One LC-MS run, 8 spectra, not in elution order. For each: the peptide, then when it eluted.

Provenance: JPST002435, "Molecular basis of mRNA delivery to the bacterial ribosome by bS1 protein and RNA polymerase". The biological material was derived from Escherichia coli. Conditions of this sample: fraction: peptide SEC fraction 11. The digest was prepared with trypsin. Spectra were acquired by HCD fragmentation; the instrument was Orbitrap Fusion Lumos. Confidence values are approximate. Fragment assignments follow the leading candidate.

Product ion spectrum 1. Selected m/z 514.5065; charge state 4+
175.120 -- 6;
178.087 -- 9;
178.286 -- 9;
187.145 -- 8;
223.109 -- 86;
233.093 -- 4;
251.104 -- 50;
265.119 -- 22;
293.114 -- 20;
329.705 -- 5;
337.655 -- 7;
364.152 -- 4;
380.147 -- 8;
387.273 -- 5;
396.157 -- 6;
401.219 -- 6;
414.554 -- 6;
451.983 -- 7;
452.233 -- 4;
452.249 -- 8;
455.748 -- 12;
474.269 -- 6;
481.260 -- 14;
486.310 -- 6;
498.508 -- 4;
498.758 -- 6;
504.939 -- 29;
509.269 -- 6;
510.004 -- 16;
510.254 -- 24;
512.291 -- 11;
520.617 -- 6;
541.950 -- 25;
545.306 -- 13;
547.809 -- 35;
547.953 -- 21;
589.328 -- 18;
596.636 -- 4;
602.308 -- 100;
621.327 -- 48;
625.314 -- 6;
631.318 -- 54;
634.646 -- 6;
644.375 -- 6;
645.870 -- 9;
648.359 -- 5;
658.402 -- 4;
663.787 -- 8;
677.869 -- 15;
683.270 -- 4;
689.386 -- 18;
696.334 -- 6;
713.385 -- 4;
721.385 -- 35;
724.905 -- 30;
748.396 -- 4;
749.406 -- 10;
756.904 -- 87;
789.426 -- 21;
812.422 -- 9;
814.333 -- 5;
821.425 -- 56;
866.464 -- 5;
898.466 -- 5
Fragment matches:
  175.12 y1
  387.27 y3
  658.40 y5
  329.71 y5²⁺
  455.75 y7²⁺
  512.29 y8²⁺
  547.81 y9²⁺
  621.33 y10²⁺
  414.55 y10³⁺
  677.87 y11²⁺
  452.25 y11³⁺
  721.39 y12²⁺
  481.26 y12³⁺
  756.90 y13²⁺
  504.94 y13³⁺
  821.43 y14²⁺
  547.95 y14³⁺
  602.31 y15³⁺
  451.98 y15⁴⁺
  631.32 y16³⁺
  251.10 b2
  589.33 y10-CH4SO²⁺
  645.87 y11-CH4SO²⁺
  689.39 y12-CH4SO²⁺
  724.91 y13-CH4SO²⁺
  748.40 y13-NH3²⁺
  789.43 y14-CH4SO²⁺
  812.42 y14-H2O²⁺
  233.09 b2-H2O
  396.16 b3-H2O
  683.27 b6-H2O
  223.11 a2
  498.51 p-CH4SO⁴⁺
  510.00 p-H2O⁴⁺
  510.25 p-NH3⁴⁺
  265.12 int YE-CO
  293.11 int YE
  364.15 int YEA
  380.15 int SYE
  452.23 y15⁴⁺ isotope
  498.76 p-CH4SO⁴⁺ isotope
Interpretation: YSYEASLM(+15.99)ALHDRDVIR - 99%
Eluted at 57.0 min

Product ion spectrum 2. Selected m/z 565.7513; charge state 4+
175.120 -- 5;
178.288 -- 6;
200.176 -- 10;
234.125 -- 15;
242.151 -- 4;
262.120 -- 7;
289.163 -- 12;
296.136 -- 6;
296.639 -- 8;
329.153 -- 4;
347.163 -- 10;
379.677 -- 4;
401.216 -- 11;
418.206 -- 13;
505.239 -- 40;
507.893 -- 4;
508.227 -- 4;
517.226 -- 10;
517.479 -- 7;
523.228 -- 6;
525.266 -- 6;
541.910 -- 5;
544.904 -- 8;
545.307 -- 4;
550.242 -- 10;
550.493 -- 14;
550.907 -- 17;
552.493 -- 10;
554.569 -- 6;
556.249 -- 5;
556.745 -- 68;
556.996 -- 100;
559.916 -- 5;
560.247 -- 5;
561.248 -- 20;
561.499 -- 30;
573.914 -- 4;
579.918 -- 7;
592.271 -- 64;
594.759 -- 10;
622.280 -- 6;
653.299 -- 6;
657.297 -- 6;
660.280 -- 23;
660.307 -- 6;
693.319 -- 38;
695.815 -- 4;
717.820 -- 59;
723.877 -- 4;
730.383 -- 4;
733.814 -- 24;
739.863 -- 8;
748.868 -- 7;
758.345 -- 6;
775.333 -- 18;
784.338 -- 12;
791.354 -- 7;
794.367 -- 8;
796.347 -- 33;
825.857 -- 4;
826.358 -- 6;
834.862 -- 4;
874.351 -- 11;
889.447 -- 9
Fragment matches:
  175.12 y1
  289.16 y2
  418.21 y3
  505.24 y4
  592.27 y5
  296.64 y5²⁺
  693.32 y6
  347.16 y6²⁺
  794.37 y7
  296.14 b3
  874.35 b7
  594.76 b10²⁺
  660.28 b11²⁺
  733.81 b12²⁺
  784.34 b13²⁺
  523.23 b13³⁺
  834.86 b14²⁺
  775.33 b13-H2O²⁺
  825.86 b14-H2O²⁺
  561.25 p-H2O⁴⁺
  561.50 p-NH3⁴⁺
  826.36 b14-H2O²⁺ isotope
Interpretation: TGHWDNYKDAMFTTSSENR - 99%
Eluted at 48.1 min

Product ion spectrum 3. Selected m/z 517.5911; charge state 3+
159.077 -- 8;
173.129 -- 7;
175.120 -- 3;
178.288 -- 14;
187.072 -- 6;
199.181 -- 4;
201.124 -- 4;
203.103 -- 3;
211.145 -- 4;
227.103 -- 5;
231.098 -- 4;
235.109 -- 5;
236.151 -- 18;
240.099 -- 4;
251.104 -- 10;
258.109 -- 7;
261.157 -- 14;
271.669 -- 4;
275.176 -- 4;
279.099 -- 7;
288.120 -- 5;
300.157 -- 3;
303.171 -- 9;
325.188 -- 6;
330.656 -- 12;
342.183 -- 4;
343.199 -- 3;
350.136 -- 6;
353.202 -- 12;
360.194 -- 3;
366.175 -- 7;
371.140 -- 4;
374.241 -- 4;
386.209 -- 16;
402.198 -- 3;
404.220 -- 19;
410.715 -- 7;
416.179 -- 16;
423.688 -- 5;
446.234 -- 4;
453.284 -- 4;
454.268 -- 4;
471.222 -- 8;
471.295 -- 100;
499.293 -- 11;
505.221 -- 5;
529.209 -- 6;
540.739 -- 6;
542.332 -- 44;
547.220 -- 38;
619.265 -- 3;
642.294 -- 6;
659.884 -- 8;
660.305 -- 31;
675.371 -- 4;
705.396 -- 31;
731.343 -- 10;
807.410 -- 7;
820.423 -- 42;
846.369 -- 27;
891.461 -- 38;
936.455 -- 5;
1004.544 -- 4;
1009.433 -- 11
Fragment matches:
  261.16 y2
  374.24 y3
  471.30 y4
  236.15 y4²⁺
  542.33 y5
  271.67 y5²⁺
  705.40 y6
  353.20 y6²⁺
  820.42 y7
  410.72 y7²⁺
  891.46 y8
  446.23 y8²⁺
  1004.54 y9
  159.08 b2
  288.12 b3
  416.18 b4
  547.22 b5
  660.31 b6
  731.34 b7
  846.37 b8
  1009.43 b9
  453.28 y4-H2O
  454.27 y4-NH3
  402.20 y7-NH3²⁺
  529.21 b5-H2O
  642.29 b6-H2O
  187.07 int AD
  211.15 int PL
  235.11 int YA
  240.10 int EQ-H2O
  251.10 int DY-CO
  258.11 int EQ
  279.10 int DY
  300.16 int LAD
  325.19 int PLN
  350.14 int ADY
Interpretation: SAEQMLADYAPLNK - 99%
Eluted at 70.0 min

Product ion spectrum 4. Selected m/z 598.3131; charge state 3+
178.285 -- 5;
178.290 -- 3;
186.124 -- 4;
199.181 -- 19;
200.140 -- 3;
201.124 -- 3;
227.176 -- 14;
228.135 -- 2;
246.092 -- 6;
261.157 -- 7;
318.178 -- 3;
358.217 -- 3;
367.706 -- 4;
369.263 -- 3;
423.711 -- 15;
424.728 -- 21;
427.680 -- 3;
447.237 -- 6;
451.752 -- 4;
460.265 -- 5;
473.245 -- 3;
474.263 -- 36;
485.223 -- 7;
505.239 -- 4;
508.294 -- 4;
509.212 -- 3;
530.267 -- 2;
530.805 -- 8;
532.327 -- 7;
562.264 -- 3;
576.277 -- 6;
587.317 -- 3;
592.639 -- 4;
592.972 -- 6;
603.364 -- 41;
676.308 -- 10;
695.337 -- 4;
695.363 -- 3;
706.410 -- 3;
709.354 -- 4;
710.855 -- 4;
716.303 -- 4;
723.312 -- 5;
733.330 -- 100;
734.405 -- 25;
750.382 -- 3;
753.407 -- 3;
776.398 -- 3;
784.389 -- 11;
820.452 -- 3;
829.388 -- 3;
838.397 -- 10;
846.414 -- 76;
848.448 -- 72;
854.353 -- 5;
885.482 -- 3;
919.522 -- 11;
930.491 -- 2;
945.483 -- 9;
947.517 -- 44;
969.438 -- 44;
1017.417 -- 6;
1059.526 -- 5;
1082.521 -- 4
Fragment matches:
  261.16 y2
  447.24 y3
  562.26 y4
  676.31 y5
  733.33 y6
  846.41 y7
  423.71 y7²⁺
  945.48 y8
  473.25 y8²⁺
  1059.53 y9
  530.27 y9²⁺
  369.26 b3
  532.33 b4
  603.36 b5
  734.41 b6
  367.71 b6²⁺
  848.45 b7
  424.73 b7²⁺
  947.52 b8
  474.26 b8²⁺
  530.81 b9²⁺
  716.30 y6-NH3
  829.39 y7-NH3
  930.49 b8-NH3
  706.41 a6
  820.45 a7
  919.52 a8
  592.64 p-NH3³⁺
  246.09 int MN
  592.97 p-NH3³⁺ isotope
Interpretation: RVLYAMNVLGNDWNK - 99%
Likely co-fragmented peptide: QVSFNSIYMM(+15.99)ADSGAR/3 at m/z 598.27, with b2 228.14, y5 505.24, b5 576.28, y7 723.31, b7 776.40, y8 854.35, y9 1017.42
Eluted at 68.6 min

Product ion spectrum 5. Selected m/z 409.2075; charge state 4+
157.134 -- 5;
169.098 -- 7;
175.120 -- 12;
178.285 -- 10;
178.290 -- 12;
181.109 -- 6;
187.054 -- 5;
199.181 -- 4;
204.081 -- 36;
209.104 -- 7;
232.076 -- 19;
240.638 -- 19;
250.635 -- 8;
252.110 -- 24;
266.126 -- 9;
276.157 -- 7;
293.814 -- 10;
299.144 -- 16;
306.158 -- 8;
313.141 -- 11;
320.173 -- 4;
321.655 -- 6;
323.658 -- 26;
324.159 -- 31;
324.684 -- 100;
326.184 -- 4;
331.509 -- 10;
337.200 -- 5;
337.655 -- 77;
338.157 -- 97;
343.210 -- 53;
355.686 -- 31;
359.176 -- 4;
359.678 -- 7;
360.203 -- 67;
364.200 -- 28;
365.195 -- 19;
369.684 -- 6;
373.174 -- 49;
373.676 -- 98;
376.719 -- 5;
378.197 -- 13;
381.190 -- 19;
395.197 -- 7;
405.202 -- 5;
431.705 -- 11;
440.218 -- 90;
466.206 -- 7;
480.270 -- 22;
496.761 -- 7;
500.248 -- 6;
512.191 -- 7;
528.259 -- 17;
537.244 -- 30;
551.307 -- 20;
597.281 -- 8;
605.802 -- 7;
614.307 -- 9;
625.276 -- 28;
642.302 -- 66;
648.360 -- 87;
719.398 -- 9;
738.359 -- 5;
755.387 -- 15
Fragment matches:
  175.12 y1
  343.21 y3
  480.27 y4
  240.64 y4²⁺
  551.31 y5
  276.16 y5²⁺
  648.36 y6
  324.68 y6²⁺
  719.40 y7
  360.20 y7²⁺
  440.22 y8²⁺
  293.81 y8³⁺
  496.76 y9²⁺
  331.51 y9³⁺
  252.11 b3
  365.20 b4
  528.26 b5
  642.30 b6
  321.66 b6²⁺
  755.39 b7
  378.20 b7²⁺
  326.18 y3-NH3
  431.71 y8-NH3²⁺
  625.28 b6-NH3
  313.14 b6-NH3²⁺
  738.36 b7-NH3
  369.68 b7-NH3²⁺
  337.20 a4
  614.31 a6
  169.10 int AP
  181.11 int AH-CO
  204.08 int C(+57.02)A-CO
  209.10 int AH
  232.08 int C(+57.02)A
  306.16 int PAH
Interpretation: GGHIYNIC(+57.02)APAHPAR - 99%
Eluted at 31.4 min

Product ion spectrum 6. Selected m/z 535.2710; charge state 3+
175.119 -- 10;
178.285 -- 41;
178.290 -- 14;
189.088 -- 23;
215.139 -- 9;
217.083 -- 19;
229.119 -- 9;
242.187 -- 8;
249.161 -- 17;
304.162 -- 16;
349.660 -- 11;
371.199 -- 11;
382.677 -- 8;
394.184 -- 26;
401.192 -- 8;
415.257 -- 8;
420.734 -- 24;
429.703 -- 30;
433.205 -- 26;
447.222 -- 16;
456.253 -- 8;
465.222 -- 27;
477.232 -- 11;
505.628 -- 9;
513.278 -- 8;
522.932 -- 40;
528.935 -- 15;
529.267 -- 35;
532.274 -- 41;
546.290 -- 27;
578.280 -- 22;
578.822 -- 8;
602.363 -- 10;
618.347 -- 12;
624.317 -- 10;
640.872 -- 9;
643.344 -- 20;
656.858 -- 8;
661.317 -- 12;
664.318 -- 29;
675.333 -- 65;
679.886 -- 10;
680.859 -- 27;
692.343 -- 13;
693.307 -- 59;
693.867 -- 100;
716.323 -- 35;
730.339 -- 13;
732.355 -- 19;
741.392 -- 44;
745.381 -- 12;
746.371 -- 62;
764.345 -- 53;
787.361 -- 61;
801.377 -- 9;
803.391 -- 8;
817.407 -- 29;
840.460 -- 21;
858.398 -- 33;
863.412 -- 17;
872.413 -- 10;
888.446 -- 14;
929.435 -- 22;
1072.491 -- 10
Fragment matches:
  477.23 y4
  578.28 y5
  693.31 y6
  764.35 y7
  382.68 y7²⁺
  863.41 y8
  624.32 y11²⁺
  680.86 y12²⁺
  745.38 y13²⁺
  513.28 b5
  741.39 b7
  371.20 b7²⁺
  840.46 b8
  420.73 b8²⁺
  456.25 b9²⁺
  529.27 p-H2O³⁺
Interpretation: GGELRVEVADTNESK - 99%
Eluted at 35.7 min

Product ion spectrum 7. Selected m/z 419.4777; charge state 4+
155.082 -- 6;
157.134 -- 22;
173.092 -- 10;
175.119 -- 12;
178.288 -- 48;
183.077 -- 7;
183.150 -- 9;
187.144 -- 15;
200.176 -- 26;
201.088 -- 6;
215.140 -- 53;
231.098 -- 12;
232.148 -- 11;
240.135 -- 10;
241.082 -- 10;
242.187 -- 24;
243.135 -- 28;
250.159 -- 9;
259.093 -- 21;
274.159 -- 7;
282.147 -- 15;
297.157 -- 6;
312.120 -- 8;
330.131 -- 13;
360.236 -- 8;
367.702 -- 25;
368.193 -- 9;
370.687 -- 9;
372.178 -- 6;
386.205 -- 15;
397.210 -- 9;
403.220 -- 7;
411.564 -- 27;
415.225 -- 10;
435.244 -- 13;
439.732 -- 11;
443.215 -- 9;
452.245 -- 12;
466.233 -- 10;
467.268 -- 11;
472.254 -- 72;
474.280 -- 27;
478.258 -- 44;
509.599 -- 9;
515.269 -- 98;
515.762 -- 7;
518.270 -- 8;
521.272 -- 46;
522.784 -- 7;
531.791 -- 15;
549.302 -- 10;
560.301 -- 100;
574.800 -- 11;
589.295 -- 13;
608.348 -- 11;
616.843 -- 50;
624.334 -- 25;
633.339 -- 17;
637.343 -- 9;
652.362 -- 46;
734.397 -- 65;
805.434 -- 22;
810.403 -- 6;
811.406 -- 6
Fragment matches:
  360.24 y3
  474.28 y4
  637.34 y5
  734.40 y6
  367.70 y6²⁺
  805.43 y7
  403.22 y7²⁺
  467.27 y8²⁺
  531.79 y9²⁺
  560.30 y10²⁺
  616.84 y11²⁺
  411.56 y11³⁺
  652.36 y12²⁺
  435.24 y12³⁺
  478.26 y13³⁺
  521.27 y14³⁺
  243.14 b2
  372.18 b3
  443.22 b4
  522.78 y9-H2O²⁺
  215.14 a2
  415.23 p-NH3⁴⁺
  173.09 int EA-CO
  183.08 int EA-H2O
  201.09 int EA
  231.10 int EE-CO
  241.08 int EE-H2O
  259.09 int EE
  312.12 int EEA-H2O
  330.13 int EEA
  386.21 int GEKA
Interpretation: IEEALGEKAPYNGRK - 99%
Eluted at 28.8 min

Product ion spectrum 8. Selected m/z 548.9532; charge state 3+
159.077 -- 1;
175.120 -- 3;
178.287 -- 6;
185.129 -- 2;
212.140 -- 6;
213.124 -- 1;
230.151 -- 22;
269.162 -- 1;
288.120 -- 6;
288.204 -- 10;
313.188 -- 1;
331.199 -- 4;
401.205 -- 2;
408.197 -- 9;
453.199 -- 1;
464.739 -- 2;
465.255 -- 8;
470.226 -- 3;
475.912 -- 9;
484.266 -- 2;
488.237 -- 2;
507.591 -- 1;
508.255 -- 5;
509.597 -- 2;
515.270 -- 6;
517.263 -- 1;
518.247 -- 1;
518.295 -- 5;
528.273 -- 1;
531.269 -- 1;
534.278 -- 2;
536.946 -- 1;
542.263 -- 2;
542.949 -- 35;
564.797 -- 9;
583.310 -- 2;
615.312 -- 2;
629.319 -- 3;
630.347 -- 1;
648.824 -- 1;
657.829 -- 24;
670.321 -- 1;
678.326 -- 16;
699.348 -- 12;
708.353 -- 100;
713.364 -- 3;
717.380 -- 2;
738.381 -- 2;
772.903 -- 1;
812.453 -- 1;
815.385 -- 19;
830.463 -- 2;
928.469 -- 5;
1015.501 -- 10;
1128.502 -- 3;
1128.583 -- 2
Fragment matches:
  175.12 y1
  288.20 y2
  518.30 y4
  678.33 y5
  815.39 y6
  408.20 y6²⁺
  928.47 y7
  464.74 y7²⁺
  1015.50 y8
  508.26 y8²⁺
  1128.58 y9
  564.80 y9²⁺
  629.32 y10²⁺
  657.83 y11²⁺
  708.35 y12²⁺
  515.27 y13³⁺
  230.15 b2
  331.20 b3
  517.26 b5
  630.35 b6
  717.38 b7
  830.46 b8
  484.27 b9²⁺
  648.82 y11-H2O²⁺
  699.35 y12-H2O²⁺
  212.14 b2-H2O
  213.12 b2-NH3
  313.19 b3-H2O
  812.45 b8-H2O
  670.32 b12-H2O²⁺
  542.95 p-H2O³⁺
  159.08 int TG
  288.12 int TGE
  401.21 int TGEL
Interpretation: TKTGELSIHC(+57.02)TELR - 99%
Eluted at 33.4 min